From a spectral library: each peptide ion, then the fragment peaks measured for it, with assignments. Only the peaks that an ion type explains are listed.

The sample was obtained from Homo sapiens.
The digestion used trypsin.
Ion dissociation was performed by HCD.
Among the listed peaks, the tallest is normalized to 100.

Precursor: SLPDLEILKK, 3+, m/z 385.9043
129.102=24 <y1-H2O>
130.086=8 <y1-NH3>
147.113=10 <y1>
173.129=100 <a2>
185.092=12 <internal PD-CO>
201.124=18 <b2>
213.087=27 <internal PD>
215.139=2 <internal LE-CO>
229.118=5 <internal DL>
242.187=7 <internal LK>
243.134=7 <internal LE>
257.197=3 <y2-H2O>
275.208=10 <y2>
319.199=10 <y8(3+)>
326.171=10 <internal LPD>
356.218=6 <internal LEI>
358.161=10 <internal DLE>
388.292=8 <y3>
429.771=3 <y7(2+)>
455.214=16 <internal PDLE>
469.294=3 <y8-H2O(2+)>
471.246=5 <internal DLEI>
478.295=28 <y8(2+)>
501.376=7 <y4>
568.298=9 <internal PDLEI>
612.407=3 <y5-H2O>
630.419=10 <y5>
681.382=2 <internal PDLEIL>
743.502=14 <y6>
858.530=20 <y7>
P(correct): 0.99